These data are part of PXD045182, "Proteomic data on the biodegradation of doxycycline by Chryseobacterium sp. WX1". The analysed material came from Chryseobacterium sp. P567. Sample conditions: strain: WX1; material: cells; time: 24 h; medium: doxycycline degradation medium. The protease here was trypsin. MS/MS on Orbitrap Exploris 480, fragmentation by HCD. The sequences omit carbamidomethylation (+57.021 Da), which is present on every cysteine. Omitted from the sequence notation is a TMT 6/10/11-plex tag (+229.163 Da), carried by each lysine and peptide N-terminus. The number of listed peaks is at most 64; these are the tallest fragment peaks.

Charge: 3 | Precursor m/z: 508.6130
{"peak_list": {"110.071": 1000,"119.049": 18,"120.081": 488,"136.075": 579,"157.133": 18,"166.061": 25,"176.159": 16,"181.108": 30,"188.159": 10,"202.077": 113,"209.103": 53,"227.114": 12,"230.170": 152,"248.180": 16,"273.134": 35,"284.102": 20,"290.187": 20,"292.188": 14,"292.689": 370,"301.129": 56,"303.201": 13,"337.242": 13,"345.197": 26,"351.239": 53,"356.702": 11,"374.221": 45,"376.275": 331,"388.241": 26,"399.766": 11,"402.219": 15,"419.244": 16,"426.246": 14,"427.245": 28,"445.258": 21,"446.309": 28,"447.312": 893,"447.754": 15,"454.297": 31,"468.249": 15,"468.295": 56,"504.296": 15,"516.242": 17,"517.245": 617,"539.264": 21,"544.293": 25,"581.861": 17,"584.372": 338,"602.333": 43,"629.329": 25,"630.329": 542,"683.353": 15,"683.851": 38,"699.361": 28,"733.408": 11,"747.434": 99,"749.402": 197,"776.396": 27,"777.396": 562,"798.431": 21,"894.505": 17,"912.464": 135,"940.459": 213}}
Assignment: DGDLFYHAK [0.99]
Elemental formula: C65[13C]8H108N14[15N]2O19 | Theoretical neutral mass: 1522.8186 Da | Error: -0.9 ppm | Matched intensity: 89% | Residues whose order the peaks leave open: none
Assigned peaks:
m/z 110.071: Imm-H
m/z 447.312: y2
m/z 517.245: b3
m/z 136.075: Imm-Y
m/z 777.396: b5
m/z 630.329: b4
m/z 120.081: Imm-F
m/z 292.689: y3++
m/z 584.372: y3
m/z 376.275: y1
m/z 940.459: b6
m/z 749.402: a5
m/z 230.170: tag ion
m/z 912.464: a6
m/z 747.434: y4
m/z 301.129: int(YH)
m/z 209.103: int(HA)
m/z 374.221: y4++
m/z 602.333: a4
m/z 273.134: int(YH-CO)
m/z 181.108: int(HA-CO)
m/z 345.197: b1
m/z 539.264: b7++
m/z 894.505: y5
m/z 447.754: y5++
m/z 402.219: b2
m/z 504.296: y6++